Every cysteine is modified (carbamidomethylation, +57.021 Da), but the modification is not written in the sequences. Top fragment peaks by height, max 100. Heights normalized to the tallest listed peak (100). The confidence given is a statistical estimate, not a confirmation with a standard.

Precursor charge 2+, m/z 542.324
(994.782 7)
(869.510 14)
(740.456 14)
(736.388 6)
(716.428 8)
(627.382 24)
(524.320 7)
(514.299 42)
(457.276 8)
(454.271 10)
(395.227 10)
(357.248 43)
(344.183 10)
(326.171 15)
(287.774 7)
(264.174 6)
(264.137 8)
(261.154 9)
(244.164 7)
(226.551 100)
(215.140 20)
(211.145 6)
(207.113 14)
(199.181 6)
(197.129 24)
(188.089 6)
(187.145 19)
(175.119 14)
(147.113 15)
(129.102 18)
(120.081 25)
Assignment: LTELIGPVGGK (confidence 0.99)
PTMs: none
Annotated peaks:
129.102,y1-H2O
147.113,y1
187.145,a2
197.129,b2-H2O
215.140,b2
261.154,y3
326.171,b3-H2O
344.183,b3
457.276,y5
514.299,y6
740.456,y8
869.510,y9

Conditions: Sample organism: Fomitopsis pinicola. Digestion: trypsin. Which instrument? Orbitrap Exploris 480.